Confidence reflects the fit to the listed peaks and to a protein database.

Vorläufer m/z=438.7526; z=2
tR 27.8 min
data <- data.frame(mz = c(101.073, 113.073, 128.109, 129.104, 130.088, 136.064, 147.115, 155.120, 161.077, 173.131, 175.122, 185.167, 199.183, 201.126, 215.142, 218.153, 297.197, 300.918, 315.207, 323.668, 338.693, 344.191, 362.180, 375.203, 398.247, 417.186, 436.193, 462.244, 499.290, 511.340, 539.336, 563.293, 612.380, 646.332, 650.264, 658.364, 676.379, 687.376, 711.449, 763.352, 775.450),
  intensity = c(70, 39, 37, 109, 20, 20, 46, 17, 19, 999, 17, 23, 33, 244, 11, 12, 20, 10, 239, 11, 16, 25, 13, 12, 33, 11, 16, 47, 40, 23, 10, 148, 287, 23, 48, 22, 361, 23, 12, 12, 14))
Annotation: 129.104 (y1-H2O), 130.088 (y1-NH3), 147.115 (y1), 173.131 (a2), 201.126 (b2), 215.142 (int IT), 218.153 (y2), 297.197 (y3-H2O), 315.207 (y3), 338.693 (y6²⁺), 362.180 (int ITM(ox)), 398.247 (y4-CH4SO), 417.186 (int TM(ox)PA), 462.244 (y4), 563.293 (y5), 612.380 (y6-CH4SO), 658.364 (y6-H2O), 676.379 (y6), 711.449 (y7-CH4SO), 775.450 (y7)
Best candidate: TVITM(ox)PAK
Certainty: high
Runners-up: -
Modified residues: oxidation on M5 | Formula: C38H69N9O12S | Error: +13.7 ppm | Matched intensity: 83% | Protein match: Large ribosomal subunit protein bL9 (rplI, A0AAW9K4U2) | Taxon: Carnobacterium maltaromaticum | Precursor neutral mass: 875.491 Da

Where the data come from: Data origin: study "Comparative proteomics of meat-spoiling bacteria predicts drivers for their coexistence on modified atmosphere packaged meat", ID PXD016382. Conditions of this sample: material: bacterial cells; medium: meat simulation medium; time: exponential growth phase. Digest: trypsin. The spectra come from Q Exactive HF-X, and fragmentation was by HCD.